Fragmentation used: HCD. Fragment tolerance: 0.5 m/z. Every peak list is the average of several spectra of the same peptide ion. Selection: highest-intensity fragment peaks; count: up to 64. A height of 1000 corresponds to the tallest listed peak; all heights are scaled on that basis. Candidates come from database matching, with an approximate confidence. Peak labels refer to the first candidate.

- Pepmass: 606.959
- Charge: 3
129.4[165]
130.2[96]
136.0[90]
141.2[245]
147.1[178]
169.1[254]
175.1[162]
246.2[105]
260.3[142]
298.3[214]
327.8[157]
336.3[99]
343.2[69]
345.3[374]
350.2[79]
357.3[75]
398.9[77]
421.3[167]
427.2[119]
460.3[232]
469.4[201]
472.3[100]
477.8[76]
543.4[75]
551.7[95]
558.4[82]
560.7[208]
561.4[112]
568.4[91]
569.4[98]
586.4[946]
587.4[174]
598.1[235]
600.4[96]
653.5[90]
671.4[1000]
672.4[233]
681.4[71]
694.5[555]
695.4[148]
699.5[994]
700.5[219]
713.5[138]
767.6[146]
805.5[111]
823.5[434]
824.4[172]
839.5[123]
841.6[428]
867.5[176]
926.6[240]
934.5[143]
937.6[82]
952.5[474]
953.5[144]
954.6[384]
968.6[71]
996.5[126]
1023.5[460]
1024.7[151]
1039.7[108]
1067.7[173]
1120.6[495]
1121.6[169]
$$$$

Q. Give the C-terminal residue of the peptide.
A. R (arginine).

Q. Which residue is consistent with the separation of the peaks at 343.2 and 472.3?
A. The observed gap, 129.1, agrees with the residue mass of glutamate (E), 129.0.

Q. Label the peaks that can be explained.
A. y1 at 175.1, y2 at 246.2, b3 at 343.2, y3 at 345.3, b6^2 at 350.2, b7^2 at 398.9, y4 at 460.3, b4 at 472.3, y10^2 at 560.7, b5-H2O at 568.4, b5 at 586.4, b5 iso1 at 587.4, b11-H2O^2 at 598.1, b12-H2O^2 or a6 at 671.4, b6-H2O at 681.4, y6 at 694.5, y6 iso1 at 695.4, b6 at 699.5, b6 iso1 at 700.5, y14^2 at 767.6, y7-H2O at 805.5, y7 at 823.5, y7 iso1 at 824.4, b8 at 867.5, y8-H2O at 934.5, y8 at 952.5, y8 iso1 at 953.5, a9 at 968.6, b9 at 996.5, y9 at 1023.5, y9 iso1 at 1024.7, y10 at 1120.6, y10 iso1 at 1121.6

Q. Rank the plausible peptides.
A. ERGENIPAEESFDVAR
Assignment confidence: almost certain
Could also be: none found

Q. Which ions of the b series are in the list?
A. b3, b4, b5, b6, b7, b8 and b9.

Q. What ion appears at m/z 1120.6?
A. For m/z 1120.6, the assignment is y10: the last 10 residues (PAEESFDVAR), charge 1+.

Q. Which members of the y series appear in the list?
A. y1, y2, y3, y4, y6, y7, y8, y9, y10 and y14.